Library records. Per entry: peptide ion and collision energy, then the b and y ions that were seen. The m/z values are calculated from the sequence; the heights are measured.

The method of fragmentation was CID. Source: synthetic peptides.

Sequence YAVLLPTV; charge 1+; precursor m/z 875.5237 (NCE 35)
```text
  316.187,8% y3+
  334.176,5% b3+
  429.271,5% y4+
  447.260,21% b4+
  542.355,5% y5+
  560.344,100% b5+
  641.423,4% y6+
  657.397,3% b6+
  758.445,21% b7+
```

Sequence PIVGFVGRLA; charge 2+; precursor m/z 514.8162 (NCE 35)
```text
  203.139,3% y2+
  211.144,39% b2+
  258.169,2% y5++
  310.213,39% b3+
  331.703,3% y6++
  359.240,8% y3+
  360.214,2% y7++
  367.234,23% b4+
  409.748,7% y8++
  413.750,20% b8++
  416.262,41% y4+
  466.290,9% y9++
  470.292,65% b9++
  613.371,20% b6+
  662.398,25% y6+
  670.392,4% b7+
  719.420,65% y7+
  818.488,100% y8+
  826.493,5% b8+
  931.572,4% y9+
```

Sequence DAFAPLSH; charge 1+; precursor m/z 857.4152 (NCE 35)
```text
  243.109,3% y2+
  334.140,5% b3+
  356.193,3% y3+
  405.177,8% b4+
  453.246,100% y4+
  502.230,5% b5+
  524.283,21% y5+
  615.314,9% b6+
  671.351,18% y6+
  702.346,26% b7+
  742.388,23% y7+
```

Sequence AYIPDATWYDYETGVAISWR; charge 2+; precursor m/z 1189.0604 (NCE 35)
```text
  448.230,14% y3+
  561.314,7% y4+
  631.309,2% b6+
  632.352,21% y5+
  731.420,3% y6+
  732.356,3% b7+
  788.441,9% y7+
  889.489,13% y8+
  918.436,4% b8+
  966.942,1% y16++
  1015.468,100% y17++
  1018.532,8% y9+
  1072.010,17% y18++
  1081.499,6% b9+
  1153.542,1% y19++
  1181.595,5% y10+
  1296.622,13% y11+
  1359.589,3% b11+
  1459.685,18% y12+
  1488.632,4% b12+
  1589.679,2% b13+
  1645.765,8% y13+
  1646.701,7% b14+
  1745.769,9% b15+
  1746.812,13% y14+
  1816.807,2% b16+
  1817.849,5% y15+
  1929.891,7% b17+
```

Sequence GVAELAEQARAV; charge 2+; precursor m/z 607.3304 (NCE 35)
```text
  189.123,5% y2+
  228.134,2% b3+
  345.224,18% y3+
  357.177,3% b4+
  416.262,15% y4+
  429.246,2% y8++
  470.261,8% b5+
  493.767,5% y9++
  513.272,70% b10++
  529.285,10% y10++
  541.298,19% b6+
  544.320,17% y5+
  548.791,100% b11++
  578.820,13% y11++
  670.341,12% b7+
  673.363,19% y6+
  744.400,15% y7+
  798.399,16% b8+
  857.484,9% y8+
  869.436,23% b9+
  986.527,2% y9+
  1025.537,37% b10+
  1057.564,1% y10+
  1096.575,5% b11+
```

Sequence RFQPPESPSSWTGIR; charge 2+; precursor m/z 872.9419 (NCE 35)
```text
  288.203,3% y2+
  304.177,5% b2+
  345.224,3% y3+
  432.235,31% b3+
  446.272,3% y4+
  529.288,3% b4+
  557.270,5% b10++
  608.801,2% y11++
  626.341,3% b5+
  632.352,8% y5+
  650.309,3% b11++
  657.328,18% y12++
  700.833,3% b12++
  719.383,7% y6+
  721.357,5% y13++
  729.344,8% b13++
  755.383,92% b6+
  785.886,3% b14++
  794.891,3% y14++
  806.416,5% y7+
  842.416,49% b7+
  903.468,18% y8+
  990.500,100% y9+
  1026.500,8% b9+
  1113.532,13% b10+
  1119.543,5% y10+
  1216.596,13% y11+
  1299.612,13% b11+
  1313.648,59% y12+
  1400.659,8% b12+
  1441.707,10% y13+
  1457.681,8% b13+
  1570.765,23% b14+
  1588.775,18% y14+
```

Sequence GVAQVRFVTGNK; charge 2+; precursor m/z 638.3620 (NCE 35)
```text
  228.134,4% b3+
  261.156,7% y2+
  306.185,1% b6++
  318.177,19% y3+
  333.184,1% y6++
  356.193,7% b4+
  379.719,2% b7++
  411.235,2% y7++
  419.225,44% y4+
  429.253,2% b8++
  455.261,8% b5+
  460.769,5% y8++
  479.777,6% b9++
  508.288,6% b10++
  518.293,15% y5+
  524.799,17% y9++
  560.317,86% y10++
  565.309,14% b11++
  609.851,21% y11++
  611.362,42% b6+
  665.362,16% y6+
  758.431,21% b7+
  821.463,34% y7+
  857.499,100% b8+
  920.531,26% y8+
  958.547,52% b9+
  1015.568,36% b10+
  1048.590,10% y9+
  1119.627,8% y10+
  1129.611,47% b11+
```

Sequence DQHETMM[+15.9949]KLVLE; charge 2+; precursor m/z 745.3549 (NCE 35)
```text
  261.145,9% y2+
  360.213,2% y3+
  371.645,3% b6++
  381.152,5% b3+
  440.238,2% y7++
  473.297,2% y4+
  509.210,9% b8++
  510.194,10% b4+
  555.283,1% y9++
  565.752,27% b9++
  601.392,26% y5+
  611.242,7% b5+
  615.286,94% b10++
  623.812,14% y10++
  671.828,100% b11++
  687.841,67% y11++
  879.468,3% y7+
  889.318,16% b7+
  980.516,7% y8+
  1017.413,4% b8+
  1109.558,5% y9+
  1130.497,7% b9+
  1229.565,24% b10+
  1246.617,1% y10+
```

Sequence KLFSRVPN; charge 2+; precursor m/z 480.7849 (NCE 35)
```text
  230.114,16% y2+
  242.186,8% b2+
  243.145,2% y4++
  329.182,3% y3+
  360.195,2% y6++
  366.232,3% b6++
  389.255,7% b3+
  414.758,10% b7++
  416.737,5% y7++
  572.315,21% y5+
  632.388,5% b5+
  719.383,100% y6+
  731.456,18% b6+
  832.468,64% y7+
```

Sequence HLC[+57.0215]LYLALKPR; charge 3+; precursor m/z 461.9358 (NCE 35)
```text
  136.589,9% y2++
  175.119,5% y1+
  200.637,2% y3++
  251.150,24% b2+
  257.179,10% y4++
  272.172,29% y2+
  292.698,24% y5++
  344.168,15% b5++
  349.240,19% y6++
  400.267,56% y3+
  411.181,5% b3+
  430.771,7% y7++
  436.228,6% b7++
  487.313,7% y8++
  513.351,72% y4+
  524.265,44% b4+
  567.329,100% y9++
  584.388,88% y5+
  623.871,64% y10++
  687.328,63% b5+
  697.472,27% y6+
  800.412,26% b6+
  860.535,7% y7+
  871.449,19% b7+
  973.619,2% y8+
  984.534,5% b8+
```